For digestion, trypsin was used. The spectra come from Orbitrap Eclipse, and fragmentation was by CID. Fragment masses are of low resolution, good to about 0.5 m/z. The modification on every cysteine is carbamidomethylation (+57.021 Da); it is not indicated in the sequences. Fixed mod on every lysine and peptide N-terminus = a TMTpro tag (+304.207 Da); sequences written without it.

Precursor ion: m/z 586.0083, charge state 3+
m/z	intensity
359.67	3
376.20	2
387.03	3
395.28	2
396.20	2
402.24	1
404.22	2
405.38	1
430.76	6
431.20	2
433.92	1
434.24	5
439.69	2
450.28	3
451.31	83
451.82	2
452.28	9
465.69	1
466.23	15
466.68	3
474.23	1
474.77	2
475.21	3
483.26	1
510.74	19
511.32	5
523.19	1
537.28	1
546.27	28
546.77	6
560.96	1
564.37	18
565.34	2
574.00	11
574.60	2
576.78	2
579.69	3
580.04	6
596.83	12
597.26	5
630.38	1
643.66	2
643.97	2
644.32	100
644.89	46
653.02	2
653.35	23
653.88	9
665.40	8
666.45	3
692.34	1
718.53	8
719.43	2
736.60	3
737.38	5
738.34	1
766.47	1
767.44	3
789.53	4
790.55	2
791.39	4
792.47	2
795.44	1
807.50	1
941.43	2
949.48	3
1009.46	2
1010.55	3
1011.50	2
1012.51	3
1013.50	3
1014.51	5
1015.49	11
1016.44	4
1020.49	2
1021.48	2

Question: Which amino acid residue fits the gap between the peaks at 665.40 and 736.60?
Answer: Subtraction gives 71.20, which matches the residue mass of alanine (A) (71.04).

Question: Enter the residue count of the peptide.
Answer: Its length is 12 residues.

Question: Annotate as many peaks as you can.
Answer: {"451.31": "y(1)", "466.23": "b(7)-H2O(2+)", "510.74": "b(8)(2+)", "546.27": "b(9)(2+)", "564.37": "y(2)", "565.34": "y(2) 13C", "596.83": "b(10)(2+)", "644.32": "b(11)-H2O(2+)", "653.35": "b(11)(2+)", "665.40": "y(3)", "666.45": "y(3) 13C", "718.53": "y(4)-H2O", "736.60": "y(4)", "789.53": "y(5)-H2O", "790.55": "y(5)-H2O 13C", "791.39": "b(5)", "792.47": "b(5) 13C", "949.48": "b(7)"}

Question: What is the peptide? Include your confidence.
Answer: NDGTVSAAATLK
How sure: 0.99

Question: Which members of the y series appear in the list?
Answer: y1, y2, y3 and y4.

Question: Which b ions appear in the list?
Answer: b5, b7, b8, b9, b10 and b11.

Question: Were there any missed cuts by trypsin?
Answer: None were missed.

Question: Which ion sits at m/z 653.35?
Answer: Ion: b(11)(2+). m/z: 653.35. Corresponds to the first 11 residues (NDGTVSAAATL), charge 2+.